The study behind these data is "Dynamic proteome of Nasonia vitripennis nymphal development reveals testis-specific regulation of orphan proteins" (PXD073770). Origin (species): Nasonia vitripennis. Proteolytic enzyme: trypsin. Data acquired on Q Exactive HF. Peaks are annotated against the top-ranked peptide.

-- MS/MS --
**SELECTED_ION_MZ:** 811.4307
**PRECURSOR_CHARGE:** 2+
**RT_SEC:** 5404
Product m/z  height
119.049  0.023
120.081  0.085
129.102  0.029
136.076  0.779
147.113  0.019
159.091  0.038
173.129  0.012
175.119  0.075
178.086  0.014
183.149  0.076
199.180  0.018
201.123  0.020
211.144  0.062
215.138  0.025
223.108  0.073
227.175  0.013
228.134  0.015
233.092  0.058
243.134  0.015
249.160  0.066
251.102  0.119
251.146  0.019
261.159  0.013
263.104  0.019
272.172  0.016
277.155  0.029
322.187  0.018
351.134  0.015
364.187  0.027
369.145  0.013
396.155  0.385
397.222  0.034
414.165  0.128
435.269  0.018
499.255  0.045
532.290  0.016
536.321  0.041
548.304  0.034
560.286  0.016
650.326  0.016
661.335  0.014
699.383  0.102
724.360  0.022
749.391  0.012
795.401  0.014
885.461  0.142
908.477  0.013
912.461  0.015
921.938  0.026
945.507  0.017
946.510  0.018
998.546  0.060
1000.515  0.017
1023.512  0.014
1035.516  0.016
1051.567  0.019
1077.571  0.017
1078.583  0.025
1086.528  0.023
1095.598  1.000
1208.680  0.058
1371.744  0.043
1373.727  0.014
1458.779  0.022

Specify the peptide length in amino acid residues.
A total of 12 residues.

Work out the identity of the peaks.
175.119 (y1) | 322.187 (y2) | 435.269 (y3) | 536.321 (y4) | 699.383 (y5) | 885.461 (y6) | 998.546 (y7) | 1095.598 (y8) | 548.304 (y8^2) | 1208.680 (y9) | 1371.744 (y10) | 1458.779 (y11) | 251.102 (b2) | 414.165 (b3) | 1086.528 (b8) | 233.092 (b2-18) | 396.155 (b3-18) | 223.108 (a2) | 183.149 (internal LP-28) | 211.144 (internal LP) | 215.138 (internal TL) | 249.160 (internal YL-28) | 261.159 (internal LF) | 277.155 (internal YL) | 364.187 (internal SYL) | 397.222 (internal PLW) | 560.286 (internal PLWY) | 661.335 (internal PLWYT) | 120.081 (Imm-F) | 136.076 (Imm-Y) | 159.091 (Imm-W)

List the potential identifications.
YSYLPLWYTLFR - probable

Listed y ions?
y1, y2, y3, y4, y5, y6, y7, y8, y9, y10 and y11.

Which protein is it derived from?
Glucosidase II subunit alpha (A0A7M6URH4), residues 687 to 698; it is shared, with other genes numbering 1.

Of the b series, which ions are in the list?
b2, b3 and b8.

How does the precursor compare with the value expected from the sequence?
The m/z should be 811.4243 in theory, so the error is +7.9 ppm.